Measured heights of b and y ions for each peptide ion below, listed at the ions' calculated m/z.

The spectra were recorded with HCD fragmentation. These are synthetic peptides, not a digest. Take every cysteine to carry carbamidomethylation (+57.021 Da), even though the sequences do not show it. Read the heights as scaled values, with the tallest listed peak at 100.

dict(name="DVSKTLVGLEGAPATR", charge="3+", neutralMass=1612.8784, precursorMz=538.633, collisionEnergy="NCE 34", peakList=[
    (175.119,14,"y1"),
    (215.103,13,"b2"),
    (222.632,41,"y4^2+"),
    (258.150,3,"y5^2+"),
    (276.167,5,"y2"),
    (302.135,1,"b3"),
    (347.204,12,"y3"),
    (372.219,1,"b7^2+"),
    (400.729,2,"b8^2+"),
    (430.230,2,"b4"),
    (444.257,100,"y4"),
    (457.271,1,"b9^2+"),
    (515.294,12,"y5"),
    (531.277,4,"b5"),
    (542.311,1,"y11^2+"),
    (572.315,99,"y6"),
    (585.822,1,"b12^2+"),
    (634.348,1,"b13^2+"),
    (644.361,7,"b6"),
    (701.358,52,"y7"),
    (743.430,5,"b7"),
    (749.933,1,"y15^2+"),
    (800.451,24,"b8"),
    (814.442,4,"y8"),
    (871.463,12,"y9"),
    (913.535,6,"b9"),
    (970.532,2,"y10"),
    (1083.616,1,"y11"),
    (1099.599,1,"b11"),
    (1170.636,1,"b12"),
    (1184.663,1,"y12")
])

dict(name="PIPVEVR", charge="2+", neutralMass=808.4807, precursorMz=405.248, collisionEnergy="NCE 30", peakList=[
    (175.119,8,"y1"),
    (211.144,15,"b2"),
    (274.187,13,"y2"),
    (300.179,25,"y5^2+"),
    (403.230,7,"y3"),
    (502.298,7,"y4"),
    (599.351,100,"y5"),
    (712.435,2,"y6")
])

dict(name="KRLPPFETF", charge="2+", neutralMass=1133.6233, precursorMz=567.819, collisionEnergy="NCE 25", peakList=[
    (166.086,26,"y1"),
    (267.134,64,"y2"),
    (285.203,7,"b2"),
    (296.700,2,"b5^2+"),
    (370.234,5,"b6^2+"),
    (396.177,5,"y3"),
    (398.287,12,"b3"),
    (434.756,40,"b7^2+"),
    (485.279,100,"b8^2+"),
    (495.340,6,"b4"),
    (592.393,5,"b5"),
    (640.298,7,"y5"),
    (737.350,14,"y6"),
    (739.461,22,"b6"),
    (850.435,6,"y7"),
    (868.504,74,"b7"),
    (969.552,11,"b8"),
    (1006.536,4,"y8")
])

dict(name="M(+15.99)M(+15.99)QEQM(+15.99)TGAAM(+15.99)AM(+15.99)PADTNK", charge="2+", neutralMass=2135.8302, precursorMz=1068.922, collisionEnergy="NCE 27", peakList=[
    (147.113,2,"y1"),
    (261.156,7,"y2"),
    (295.078,13,"b2"),
    (362.203,15,"y3"),
    (423.137,7,"b3"),
    (477.230,16,"y4"),
    (548.267,3,"y5"),
    (552.179,15,"b4"),
    (645.320,100,"y6"),
    (680.238,10,"b5"),
    (792.356,14,"y7"),
    (827.273,7,"b6"),
    (863.393,13,"y8"),
    (921.887,4,"y17^2+"),
    (928.321,7,"b7"),
    (985.342,2,"b8"),
    (995.405,1,"y18^2+"),
    (1010.428,12,"y9"),
    (1056.380,7,"b9"),
    (1081.465,16,"y10"),
    (1127.417,6,"b10"),
    (1152.502,5,"y11"),
    (1209.524,15,"y12"),
    (1274.452,4,"b11"),
    (1310.572,11,"y13"),
    (1345.489,4,"b12"),
    (1457.607,8,"y14"),
    (1492.525,12,"b13"),
    (1585.666,4,"y15"),
    (1660.614,2,"b15"),
    (1714.708,3,"y16"),
    (1775.641,1,"b16"),
    (1842.767,2,"y17")
])

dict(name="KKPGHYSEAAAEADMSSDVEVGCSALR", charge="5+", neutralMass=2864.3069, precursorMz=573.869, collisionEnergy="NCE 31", peakList=[
    (129.102,22,"b2^2+"),
    (175.119,14,"y1"),
    (257.197,5,"b2"),
    (288.203,7,"y2"),
    (303.655,8,"y5^2+"),
    (332.166,3,"y6^2+"),
    (359.240,10,"y3"),
    (381.700,5,"y7^2+"),
    (446.272,31,"y4"),
    (464.238,2,"b8^2+"),
    (499.756,9,"b9^2+"),
    (535.275,28,"b10^2+"),
    (553.269,3,"y10^2+"),
    (570.793,41,"b11^2+"),
    (606.303,29,"y5"),
    (635.315,45,"b12^2+"),
    (663.324,100,"y6"),
    (670.833,13,"b13^2+"),
    (728.347,53,"b14^2+"),
    (762.393,40,"y7"),
    (793.867,11,"b15^2+"),
    (837.383,5,"b16^2+"),
    (891.435,21,"y8"),
    (938.413,17,"b18^2+"),
    (987.947,3,"b19^2+"),
    (990.504,2,"y9")
])